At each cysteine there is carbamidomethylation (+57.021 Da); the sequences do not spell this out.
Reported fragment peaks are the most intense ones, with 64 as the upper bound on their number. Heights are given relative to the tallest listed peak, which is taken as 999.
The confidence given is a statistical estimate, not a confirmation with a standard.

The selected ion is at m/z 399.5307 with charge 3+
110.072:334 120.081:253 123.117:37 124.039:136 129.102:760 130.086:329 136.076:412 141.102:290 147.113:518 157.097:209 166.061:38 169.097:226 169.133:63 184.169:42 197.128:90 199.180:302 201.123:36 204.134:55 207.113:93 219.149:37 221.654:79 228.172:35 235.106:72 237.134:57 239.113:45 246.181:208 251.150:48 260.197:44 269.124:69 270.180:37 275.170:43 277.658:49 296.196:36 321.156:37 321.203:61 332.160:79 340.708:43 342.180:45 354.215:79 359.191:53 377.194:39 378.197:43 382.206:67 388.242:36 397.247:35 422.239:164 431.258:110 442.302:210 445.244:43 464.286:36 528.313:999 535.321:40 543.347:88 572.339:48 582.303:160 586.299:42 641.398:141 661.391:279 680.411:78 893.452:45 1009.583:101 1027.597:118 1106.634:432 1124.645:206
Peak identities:
y1 147.113
y2 246.181
y3(2+) 197.128
y4 464.286
y7 893.452
y1-H2O 129.102
y1-NH3 130.086
y2-H2O 228.172
b4-CH4SO 377.194
precursor-CH4SO(3+) 378.197
H immonium 110.072
F immonium 120.081
Y immonium 136.076
Peptide call: GM(ox)VHYEAFVK, 0.95
Mods: oxidation on M2
Calculated monoisotopic mass: 1195.5696 Da
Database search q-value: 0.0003
From protein: Fast skeletal muscle myosin light polypeptide 3 (mylz3, Q9I8U7)
Taxon: Danio rerio
Observed mass: 1195.570 Da
Residues the ladder does not order: G1-V3, H4-E6

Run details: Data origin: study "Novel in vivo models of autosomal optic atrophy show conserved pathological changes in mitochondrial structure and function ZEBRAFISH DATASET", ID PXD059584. The origin of the sample is Danio rerio. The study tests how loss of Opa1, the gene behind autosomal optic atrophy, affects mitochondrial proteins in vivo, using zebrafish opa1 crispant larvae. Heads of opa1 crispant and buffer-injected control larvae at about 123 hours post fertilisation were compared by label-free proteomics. Recorded for this sample: material: larval heads. Protease used: trypsin. Note that the instrument was Q Exactive. Peaks come from MaxQuant's processed lists, in which most multiply charged fragments are given as 1+.